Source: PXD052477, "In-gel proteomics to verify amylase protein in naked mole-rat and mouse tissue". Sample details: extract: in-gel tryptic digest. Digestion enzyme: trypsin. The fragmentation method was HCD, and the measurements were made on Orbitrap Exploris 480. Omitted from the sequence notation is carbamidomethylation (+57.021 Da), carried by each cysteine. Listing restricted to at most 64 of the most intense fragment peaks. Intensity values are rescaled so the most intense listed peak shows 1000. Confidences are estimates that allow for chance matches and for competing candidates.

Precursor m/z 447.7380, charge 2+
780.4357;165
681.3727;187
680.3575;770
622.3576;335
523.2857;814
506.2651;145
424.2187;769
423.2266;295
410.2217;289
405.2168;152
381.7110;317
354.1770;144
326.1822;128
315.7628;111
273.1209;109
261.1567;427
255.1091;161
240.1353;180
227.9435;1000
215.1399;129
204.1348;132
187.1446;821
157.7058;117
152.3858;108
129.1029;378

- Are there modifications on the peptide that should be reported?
  No, none.

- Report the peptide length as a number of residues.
  Residue count: 10.

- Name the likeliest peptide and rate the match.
  GGGTVVYGGK [0.99]

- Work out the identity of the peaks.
  y1-H2O 129.1029
y2 204.1348
b4-H2O 255.1091
y3 261.1567
b4 273.1209
b5-H2O 354.1770
y8-H2O 2+ 381.7110
y9-H2O 2+ 410.2217
y4 424.2187
y5-NH3 506.2651
y5 523.2857
y6 622.3576
y8 780.4357

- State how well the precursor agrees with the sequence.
  The m/z calculates to 447.7376, so the error is +0.9 ppm.